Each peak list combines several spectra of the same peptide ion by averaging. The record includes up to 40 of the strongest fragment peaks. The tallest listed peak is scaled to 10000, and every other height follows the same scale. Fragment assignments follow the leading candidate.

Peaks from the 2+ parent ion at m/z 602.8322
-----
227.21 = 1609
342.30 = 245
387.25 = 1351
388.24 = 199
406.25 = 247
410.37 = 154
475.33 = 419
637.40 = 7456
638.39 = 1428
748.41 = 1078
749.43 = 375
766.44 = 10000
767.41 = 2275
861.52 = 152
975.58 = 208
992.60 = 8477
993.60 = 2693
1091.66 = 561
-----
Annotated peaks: 766.44 (y6); 992.60 (y8); 637.40 (y5); 993.60 (y8 isotope); 767.41 (y6 isotope); 638.39 (y5 isotope); 387.25 (y3); 748.41 (y6-H2O); 1091.66 (y9); 975.58 (y8-NH3); 388.24 (y3 isotope); 861.52 (y7-H2O)
What it could be:
  LVILEYSPDR (confident)
Mods: none
Elemental formula: C55H89N13O17
Calculated monoisotopic mass: 1203.6499 Da
Cleavages seen: 5 of 9
Residues the ladder does not order: Y6-S7, P8-R10

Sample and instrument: The sample derives from Zea mays. Fragmented by HCD. Low-resolution MS/MS; allow 0.5 m/z on fragment masses.